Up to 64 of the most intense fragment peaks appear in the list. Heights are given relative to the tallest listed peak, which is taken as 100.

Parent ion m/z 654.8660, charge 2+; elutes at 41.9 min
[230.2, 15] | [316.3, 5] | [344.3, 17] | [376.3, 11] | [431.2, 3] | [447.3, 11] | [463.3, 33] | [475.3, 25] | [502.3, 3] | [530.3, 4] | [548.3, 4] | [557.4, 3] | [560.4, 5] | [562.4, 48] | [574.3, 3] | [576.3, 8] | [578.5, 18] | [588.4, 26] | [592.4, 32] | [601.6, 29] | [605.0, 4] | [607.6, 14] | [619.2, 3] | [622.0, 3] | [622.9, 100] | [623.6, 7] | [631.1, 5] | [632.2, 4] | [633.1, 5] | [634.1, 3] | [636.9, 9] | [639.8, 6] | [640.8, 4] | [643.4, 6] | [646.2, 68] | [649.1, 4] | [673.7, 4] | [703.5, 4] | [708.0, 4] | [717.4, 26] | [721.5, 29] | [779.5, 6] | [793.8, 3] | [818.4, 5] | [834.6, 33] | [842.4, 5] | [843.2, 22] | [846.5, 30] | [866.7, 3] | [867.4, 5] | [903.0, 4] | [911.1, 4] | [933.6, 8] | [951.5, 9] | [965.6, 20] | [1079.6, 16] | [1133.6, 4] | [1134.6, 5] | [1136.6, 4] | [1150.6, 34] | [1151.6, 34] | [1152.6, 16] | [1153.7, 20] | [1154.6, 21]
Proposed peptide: (+229.16)-NMLEESK(+229.16)
Certainty: confident, 99%
Modifications: a TMT 6/10/11-plex tag on the N-terminus and a TMT 6/10/11-plex tag on K7
Formula: C50[13C]8H99N11[15N]2O18S
Error: +1.0 ppm
Explained intensity: 42%
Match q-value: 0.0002
From protein: Histone-lysine N-methyltransferase SETD2 (SETD2, Q9BYW2)
Organism: Homo sapiens
Order taken from the database: none
Peak annotations: 376.3 (y1 +K(+229.16)), 463.3 (y2 +S), 592.4 (y3 +E), 721.5 (y4 +E), 834.6 (y5 +L), 965.6 (y6 +M), 344.3 (b1 +(+229.16)-N), 475.3 (b2 +M), 588.4 (b3 +L), 717.4 (b4 +E), 846.5 (b5 +E), 933.6 (b6 +S), 574.3 (y3-H2O), 703.5 (y4-H2O), 316.3 (a1), 447.3 (a2), 560.4 (a3), 646.2 (parent-H2O++)

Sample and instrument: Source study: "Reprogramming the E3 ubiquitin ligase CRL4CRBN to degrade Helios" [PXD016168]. The analysed material came from Homo sapiens. Recorded for this sample: run type: fraction series; strain: Jurkat; material: cells; health: T-cell acute lymphoblastic leukemia cell line; time: 4 hours; tmt channels: vehicle (DMSO) x3, ALV1 1 µM, ALV2 1 µM; fraction: 9. The digestion used trypsin. Spectra from Orbitrap Fusion Lumos, fragmentation method CID. Low-resolution MS/MS; allow 0.5 m/z on fragment masses.